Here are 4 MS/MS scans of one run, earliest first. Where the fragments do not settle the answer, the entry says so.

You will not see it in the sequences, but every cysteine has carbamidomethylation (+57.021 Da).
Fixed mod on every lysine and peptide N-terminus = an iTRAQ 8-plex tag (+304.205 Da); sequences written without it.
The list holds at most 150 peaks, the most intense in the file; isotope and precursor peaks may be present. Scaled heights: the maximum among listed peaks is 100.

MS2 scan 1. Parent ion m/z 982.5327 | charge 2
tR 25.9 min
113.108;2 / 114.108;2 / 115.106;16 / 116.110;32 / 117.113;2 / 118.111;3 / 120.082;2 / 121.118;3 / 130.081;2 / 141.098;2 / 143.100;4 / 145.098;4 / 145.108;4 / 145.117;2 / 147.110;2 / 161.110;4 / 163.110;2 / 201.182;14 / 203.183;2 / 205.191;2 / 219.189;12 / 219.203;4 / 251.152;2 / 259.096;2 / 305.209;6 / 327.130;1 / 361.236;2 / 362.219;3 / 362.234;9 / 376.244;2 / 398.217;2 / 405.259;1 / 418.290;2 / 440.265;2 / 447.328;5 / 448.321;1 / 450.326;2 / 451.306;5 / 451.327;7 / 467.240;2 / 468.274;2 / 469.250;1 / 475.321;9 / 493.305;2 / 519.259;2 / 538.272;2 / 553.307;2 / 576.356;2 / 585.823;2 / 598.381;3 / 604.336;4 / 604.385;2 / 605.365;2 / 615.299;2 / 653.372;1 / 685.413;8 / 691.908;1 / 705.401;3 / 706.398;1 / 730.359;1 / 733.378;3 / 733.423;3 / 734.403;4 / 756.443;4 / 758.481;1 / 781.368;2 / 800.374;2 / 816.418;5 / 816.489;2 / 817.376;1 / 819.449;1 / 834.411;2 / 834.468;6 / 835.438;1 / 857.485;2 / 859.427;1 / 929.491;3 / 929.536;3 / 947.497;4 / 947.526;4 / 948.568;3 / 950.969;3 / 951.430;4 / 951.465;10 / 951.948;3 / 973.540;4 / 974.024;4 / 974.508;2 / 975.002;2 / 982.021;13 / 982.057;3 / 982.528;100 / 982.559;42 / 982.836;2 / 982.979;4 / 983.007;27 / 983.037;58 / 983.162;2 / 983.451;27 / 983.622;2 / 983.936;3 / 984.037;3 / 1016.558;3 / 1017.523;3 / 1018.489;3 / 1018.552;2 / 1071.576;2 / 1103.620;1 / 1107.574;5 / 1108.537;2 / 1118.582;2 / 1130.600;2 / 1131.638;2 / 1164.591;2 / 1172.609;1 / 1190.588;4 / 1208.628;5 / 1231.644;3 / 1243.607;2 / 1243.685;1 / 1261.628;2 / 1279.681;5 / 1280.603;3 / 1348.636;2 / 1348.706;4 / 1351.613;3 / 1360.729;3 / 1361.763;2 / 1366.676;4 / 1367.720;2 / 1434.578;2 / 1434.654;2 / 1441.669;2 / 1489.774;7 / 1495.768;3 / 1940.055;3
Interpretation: GIEETICTASFK (99%)
Theoretical neutral mass: 1963.0546 Da; Error: -1.9 ppm; Backbone bonds with an ion: 11 of 11; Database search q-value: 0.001; Observed mass: 1963.051 Da; Peptide ends: one end was not made by the enzyme
Identified fragments:
- reporter, 113.108
- reporter, 114.108
- reporter, 115.106
- reporter, 116.110
- reporter, 117.113
- reporter, 118.111
- reporter, 121.118
- b1, 362.234
- a2, 447.328
- y1, 451.327
- b2, 475.321
- a3, 576.356
- y2, 598.381
- y3, 685.413
- y4, 756.443
- b5, 834.468
- y5, 857.485
- b6-H2O, 929.536
- b6, 947.526
- precursor-H2O++, 973.540
- precursor-NH3++, 974.024
- precursor++, 982.528
- y6, 1017.523
- b7, 1107.574
- y7, 1130.600
- b8-H2O, 1190.588
- b8, 1208.628
- y8, 1231.644
- b9-H2O, 1261.628
- y9, 1360.729
- b10, 1366.676
- y10, 1489.774
- b11-H2O, 1495.768

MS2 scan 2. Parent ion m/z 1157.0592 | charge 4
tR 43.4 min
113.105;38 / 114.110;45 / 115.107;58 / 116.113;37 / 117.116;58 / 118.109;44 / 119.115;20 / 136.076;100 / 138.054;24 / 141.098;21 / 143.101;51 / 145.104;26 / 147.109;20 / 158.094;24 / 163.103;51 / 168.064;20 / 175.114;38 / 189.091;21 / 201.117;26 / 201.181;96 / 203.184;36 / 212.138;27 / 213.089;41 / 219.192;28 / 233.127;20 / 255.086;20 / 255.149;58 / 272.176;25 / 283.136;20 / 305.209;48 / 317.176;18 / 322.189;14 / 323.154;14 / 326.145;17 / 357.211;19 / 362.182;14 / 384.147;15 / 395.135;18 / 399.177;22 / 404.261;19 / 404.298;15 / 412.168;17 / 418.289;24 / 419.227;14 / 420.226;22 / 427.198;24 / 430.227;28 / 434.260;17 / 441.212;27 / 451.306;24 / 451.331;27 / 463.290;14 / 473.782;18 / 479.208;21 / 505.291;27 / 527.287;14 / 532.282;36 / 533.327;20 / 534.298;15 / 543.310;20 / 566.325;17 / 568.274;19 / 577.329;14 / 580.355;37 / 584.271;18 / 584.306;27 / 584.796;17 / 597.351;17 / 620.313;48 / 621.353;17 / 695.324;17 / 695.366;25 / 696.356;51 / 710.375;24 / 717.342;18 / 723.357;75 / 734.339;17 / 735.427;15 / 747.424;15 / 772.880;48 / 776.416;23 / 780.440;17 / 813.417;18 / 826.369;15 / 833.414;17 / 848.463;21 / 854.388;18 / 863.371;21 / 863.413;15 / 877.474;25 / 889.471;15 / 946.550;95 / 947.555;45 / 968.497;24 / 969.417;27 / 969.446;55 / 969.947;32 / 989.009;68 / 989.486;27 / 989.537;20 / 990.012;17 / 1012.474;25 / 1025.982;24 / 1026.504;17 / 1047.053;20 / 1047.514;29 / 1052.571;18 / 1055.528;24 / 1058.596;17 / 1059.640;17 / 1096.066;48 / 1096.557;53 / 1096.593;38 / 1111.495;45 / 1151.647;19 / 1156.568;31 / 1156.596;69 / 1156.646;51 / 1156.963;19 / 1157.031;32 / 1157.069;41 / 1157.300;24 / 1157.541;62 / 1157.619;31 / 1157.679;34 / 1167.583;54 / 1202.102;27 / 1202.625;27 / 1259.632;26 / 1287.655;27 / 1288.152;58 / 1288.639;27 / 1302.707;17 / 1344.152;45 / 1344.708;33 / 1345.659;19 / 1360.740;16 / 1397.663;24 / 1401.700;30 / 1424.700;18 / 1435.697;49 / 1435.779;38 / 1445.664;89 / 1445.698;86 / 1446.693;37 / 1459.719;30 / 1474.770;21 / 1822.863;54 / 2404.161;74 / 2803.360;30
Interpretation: EADRIYDYDVYN(+0.98)DLGNPDVDNSLARPILGGSSEYPYPR selected as M+1 (80%); or EADRIYDYDVYN(+0.98)DLGN(+0.98)PDVDNSLARPILGGSSEYPYPR (5%)
Observed mass: 4624.208 Da (M+1 peak)
Identified fragments for the first candidate:
- reporter, 113.105
- reporter, 114.110
- reporter, 115.107
- reporter, 116.113
- reporter, 117.116
- reporter, 118.109
- reporter, 119.115
- imm. Y, 136.076
- y1-NH3, 158.094
- y2-NH3, 255.149
- y2, 272.176
- b1, 434.260
- b2, 505.291
- y4, 532.282
- b7++, 584.306
- b3, 620.313
- y5, 695.366
- b9++, 723.357
- b10++, 772.880
- b4, 776.416
- b13++, 969.446
- b13++ iso1, 969.947
- y18++, 989.009
- b14++, 1025.982
- b6, 1052.571
- y20++, 1096.066
- b16++, 1111.495
- b7, 1167.583
- y22++, 1202.102
- y24++, 1287.655
- y24++ iso1, 1288.152
- y25++, 1344.152
- y37+++, 1397.663
- y26++, 1401.700
- y13, 1435.697
- b9, 1445.698
- b9 iso1, 1446.693
- b12, 1822.863

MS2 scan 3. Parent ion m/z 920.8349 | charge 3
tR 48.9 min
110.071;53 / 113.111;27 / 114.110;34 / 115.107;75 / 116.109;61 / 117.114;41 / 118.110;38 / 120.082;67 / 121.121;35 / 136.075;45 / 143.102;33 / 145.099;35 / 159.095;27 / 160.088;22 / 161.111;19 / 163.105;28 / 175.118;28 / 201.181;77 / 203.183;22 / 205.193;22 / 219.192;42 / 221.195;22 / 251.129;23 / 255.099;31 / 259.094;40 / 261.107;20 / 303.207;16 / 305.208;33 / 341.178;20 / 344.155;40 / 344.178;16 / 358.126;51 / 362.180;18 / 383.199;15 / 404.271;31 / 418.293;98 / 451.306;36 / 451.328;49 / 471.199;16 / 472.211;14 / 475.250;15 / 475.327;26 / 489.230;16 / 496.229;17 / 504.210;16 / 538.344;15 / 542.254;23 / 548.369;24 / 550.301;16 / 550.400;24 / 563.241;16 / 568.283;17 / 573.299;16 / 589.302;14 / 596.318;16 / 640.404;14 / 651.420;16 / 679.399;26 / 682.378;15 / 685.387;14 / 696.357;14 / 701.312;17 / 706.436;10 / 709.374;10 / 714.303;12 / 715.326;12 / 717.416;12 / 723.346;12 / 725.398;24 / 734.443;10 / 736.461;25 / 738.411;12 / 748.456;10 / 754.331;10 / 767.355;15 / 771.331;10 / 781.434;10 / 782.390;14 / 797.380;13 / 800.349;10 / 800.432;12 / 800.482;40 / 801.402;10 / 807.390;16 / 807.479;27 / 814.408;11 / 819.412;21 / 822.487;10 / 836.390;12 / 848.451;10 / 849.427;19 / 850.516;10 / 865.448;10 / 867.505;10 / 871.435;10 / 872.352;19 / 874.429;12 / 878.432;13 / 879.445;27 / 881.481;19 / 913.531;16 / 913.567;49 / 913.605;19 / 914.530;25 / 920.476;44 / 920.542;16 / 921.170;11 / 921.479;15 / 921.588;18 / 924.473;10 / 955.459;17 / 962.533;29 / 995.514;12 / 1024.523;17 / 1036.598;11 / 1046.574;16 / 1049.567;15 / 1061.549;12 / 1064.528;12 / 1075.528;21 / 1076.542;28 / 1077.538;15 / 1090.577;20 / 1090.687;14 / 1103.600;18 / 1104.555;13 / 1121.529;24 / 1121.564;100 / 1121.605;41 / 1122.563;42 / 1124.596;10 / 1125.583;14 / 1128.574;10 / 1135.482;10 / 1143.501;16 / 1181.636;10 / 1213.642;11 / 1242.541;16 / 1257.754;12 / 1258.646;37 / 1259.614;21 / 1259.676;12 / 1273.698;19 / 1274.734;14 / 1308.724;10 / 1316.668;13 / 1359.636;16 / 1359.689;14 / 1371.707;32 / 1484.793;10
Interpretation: IGPVELPYTLLHPTSNEGLTFR selected as M+2 (80%)
Observed mass: 2759.483 Da (M+2 peak)
Identified fragments:
- imm. H, 110.071
- reporter, 113.111
- reporter, 114.110
- reporter, 115.107
- reporter, 116.109
- reporter, 117.114
- reporter, 118.110
- reporter, 121.121
- imm. Y, 136.075
- y1, 175.118
- b1, 418.293
- b2, 475.327
- int PYTLLH, 725.398
- b5, 800.482
- y7-NH3, 819.412
- b6, 913.567
- y9, 1024.523
- b18-NH3++, 1103.600
- y10-NH3, 1104.555
- y10, 1121.564
- y10 iso1, 1122.563
- b9, 1274.734
- y12, 1371.707
- y13, 1484.793

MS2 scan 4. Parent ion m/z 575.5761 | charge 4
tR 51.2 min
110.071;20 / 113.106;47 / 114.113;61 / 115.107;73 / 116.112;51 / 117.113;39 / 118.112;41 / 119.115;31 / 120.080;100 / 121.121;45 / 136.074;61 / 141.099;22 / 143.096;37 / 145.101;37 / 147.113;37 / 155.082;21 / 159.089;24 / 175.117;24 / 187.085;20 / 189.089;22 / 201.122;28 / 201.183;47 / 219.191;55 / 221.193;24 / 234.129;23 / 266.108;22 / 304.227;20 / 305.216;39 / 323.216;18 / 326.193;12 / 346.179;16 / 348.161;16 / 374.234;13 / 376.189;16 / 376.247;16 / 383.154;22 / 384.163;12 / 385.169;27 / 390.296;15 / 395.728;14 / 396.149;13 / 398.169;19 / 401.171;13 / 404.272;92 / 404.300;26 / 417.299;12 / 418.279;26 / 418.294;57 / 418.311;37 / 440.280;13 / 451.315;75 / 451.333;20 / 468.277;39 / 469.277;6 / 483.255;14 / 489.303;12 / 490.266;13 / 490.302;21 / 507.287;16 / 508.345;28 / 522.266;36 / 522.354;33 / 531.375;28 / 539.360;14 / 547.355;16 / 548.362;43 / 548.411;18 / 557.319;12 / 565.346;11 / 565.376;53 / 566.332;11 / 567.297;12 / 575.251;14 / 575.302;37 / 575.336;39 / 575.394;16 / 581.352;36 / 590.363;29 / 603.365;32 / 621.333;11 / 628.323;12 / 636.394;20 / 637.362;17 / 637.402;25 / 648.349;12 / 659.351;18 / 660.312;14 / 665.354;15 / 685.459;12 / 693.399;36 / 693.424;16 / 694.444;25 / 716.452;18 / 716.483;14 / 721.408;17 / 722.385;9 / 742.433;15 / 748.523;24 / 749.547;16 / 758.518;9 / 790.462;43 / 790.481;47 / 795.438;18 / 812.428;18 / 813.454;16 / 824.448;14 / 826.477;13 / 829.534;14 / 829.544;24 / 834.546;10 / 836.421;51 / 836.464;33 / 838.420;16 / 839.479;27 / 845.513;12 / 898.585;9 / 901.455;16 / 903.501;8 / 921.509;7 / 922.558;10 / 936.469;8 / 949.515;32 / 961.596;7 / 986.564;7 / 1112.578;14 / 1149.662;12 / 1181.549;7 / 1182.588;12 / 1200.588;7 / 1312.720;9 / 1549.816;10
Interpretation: VWMDLYSIPVPGAGGK selected as M+1 (90%)
Theoretical neutral mass: 2297.2703 Da; Backbone bonds with an ion: 11 of 15; Observed mass: 2298.275 Da (M+1 peak)
Identified fragments:
- reporter, 113.106
- reporter, 114.113
- reporter, 115.107
- reporter, 116.112
- reporter, 117.113
- reporter, 118.112
- reporter, 119.115
- reporter, 121.121
- imm. Y, 136.074
- imm. W, 159.089
- intact tag, 305.216
- y1, 451.315
- y2, 508.345
- y3-H2O, 547.355
- y3-H2O iso1, 548.362
- b2, 590.363
- y4, 636.394
- y4 iso1, 637.402
- a3, 693.399
- y5, 693.424
- b3, 721.408
- y6, 790.481
- b4, 836.421
- b5, 949.515
- b6, 1112.578
- b8, 1312.720

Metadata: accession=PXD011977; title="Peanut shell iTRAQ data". Sample organism: Arachis hypogaea. The sample: run type: fraction series; material: shell; extract: high-pH reversed-phase peptide fraction; itraq channels: mixed treatment conditions. Protease for the digest: trypsin. Recorded on TripleTOF 5600.